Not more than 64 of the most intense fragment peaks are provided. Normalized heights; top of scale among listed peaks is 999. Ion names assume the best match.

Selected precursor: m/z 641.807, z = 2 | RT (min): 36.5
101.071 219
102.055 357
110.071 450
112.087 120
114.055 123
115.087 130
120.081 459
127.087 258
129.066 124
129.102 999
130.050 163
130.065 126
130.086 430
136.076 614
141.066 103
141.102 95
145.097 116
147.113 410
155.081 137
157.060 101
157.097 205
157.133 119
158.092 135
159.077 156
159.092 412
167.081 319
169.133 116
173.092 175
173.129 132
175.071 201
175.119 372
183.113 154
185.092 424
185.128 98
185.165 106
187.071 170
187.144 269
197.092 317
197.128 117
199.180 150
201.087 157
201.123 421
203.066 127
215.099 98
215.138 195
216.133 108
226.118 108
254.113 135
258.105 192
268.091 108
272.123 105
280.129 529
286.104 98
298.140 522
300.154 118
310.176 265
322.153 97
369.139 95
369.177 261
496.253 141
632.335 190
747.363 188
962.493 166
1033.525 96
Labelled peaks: b1 = 114.055, y1-H2O = 129.102, y1-NH3 = 130.086, immonium Y = 136.076, y1 = 147.113, immonium W = 159.092, b2-H2O = 197.092, b2 = 215.099, b3-H2O = 298.140, y2 = 310.176, b4-H2O = 369.177, y3 = 496.253
Proposed sequence: [+42.0106]-ATTAAGNSAWYK (strong, 90%)
Calculated monoisotopic mass: 1281.5990 Da | Share of listed intensity explained: 32% | Backbone bonds with an ion: 5 of 11 | Observed mass: 1281.599 Da | Residues whose order the peaks leave open: T3-A9

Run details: Digestion enzyme: trypsin. Fragmentation was done with HCD.